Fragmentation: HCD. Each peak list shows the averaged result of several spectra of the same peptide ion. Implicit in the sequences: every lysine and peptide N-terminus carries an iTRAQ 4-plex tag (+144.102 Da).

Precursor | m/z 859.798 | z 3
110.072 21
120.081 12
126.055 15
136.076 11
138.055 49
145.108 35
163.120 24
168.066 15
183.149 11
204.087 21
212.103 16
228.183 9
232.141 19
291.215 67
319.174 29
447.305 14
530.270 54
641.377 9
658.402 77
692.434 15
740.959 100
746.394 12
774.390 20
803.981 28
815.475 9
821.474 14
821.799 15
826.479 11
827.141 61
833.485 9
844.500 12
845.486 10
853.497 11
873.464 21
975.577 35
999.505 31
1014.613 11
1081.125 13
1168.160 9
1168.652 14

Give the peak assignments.
291.22 (y1+), 447.31 (y3+), 658.40 (y5+), 844.50 (y7+), 1014.61 (y9+), 692.43 (y11++), 740.96 (y12++), 232.14 (b1+), 319.17 (b2+), 530.27 (b4+), 774.39 (b6+), 873.46 (b7+), 641.38 (y5-NH3+), 803.98 (y14-H3PO4++), 975.58 (y17-H3PO4++), 1081.13 (y19-H3PO4++), 999.51 (b9-H3PO4+), 746.39 (a6+), 827.14 (p-H3PO4+++), 212.10 (internal-PN), 120.08 (F immonium), 145.11 (whole tag)

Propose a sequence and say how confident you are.
SSPNPFVGS[+79.9663]PPKGLSVPNGVK - 99%